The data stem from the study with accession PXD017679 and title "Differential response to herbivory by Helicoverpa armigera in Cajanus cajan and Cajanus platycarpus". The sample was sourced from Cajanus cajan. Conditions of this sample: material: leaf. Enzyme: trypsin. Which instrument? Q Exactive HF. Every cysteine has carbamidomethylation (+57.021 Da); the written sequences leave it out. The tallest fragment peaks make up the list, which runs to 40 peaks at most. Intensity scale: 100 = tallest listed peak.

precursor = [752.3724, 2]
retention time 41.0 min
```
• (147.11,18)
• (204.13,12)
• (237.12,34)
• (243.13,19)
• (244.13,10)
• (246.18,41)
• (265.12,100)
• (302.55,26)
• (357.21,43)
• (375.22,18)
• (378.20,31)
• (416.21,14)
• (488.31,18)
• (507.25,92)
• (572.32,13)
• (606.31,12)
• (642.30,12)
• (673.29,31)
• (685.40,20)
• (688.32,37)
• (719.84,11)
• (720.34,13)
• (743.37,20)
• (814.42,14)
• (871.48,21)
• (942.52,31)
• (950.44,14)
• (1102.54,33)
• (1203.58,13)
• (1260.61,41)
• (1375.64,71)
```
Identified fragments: 147.11 is y1+ +K; 204.13 is y2+ +G; 416.21 is y4+ +PD; 572.32 is y5+ +R; 685.40 is y6+ +L; 871.48 is y7+ +W; 942.52 is y8+ +A; 1102.54 is y9+ +C; 1203.58 is y10+ +T; 1260.61 is y11+ +G; 1375.64 is y12+ +D; 688.32 is y12++; 244.13 is b2+ +KD; 642.30 is b11-NH3++; 743.37 is parent-H2O++
Call: KDGTCAWLRPDGK (firm)
PTMs: only the fixed ones
Monoisotopic mass: 1502.7300 Da
Error: +0.2 ppm
Explained intensity: 41%
Backbone bonds with an ion: 11 of 12
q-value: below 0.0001
Source protein: S-adenosylmethionine synthase (KK1_011011, A0A151TXG0)
Location: 159-171
Protein's organism: Cajanus cajan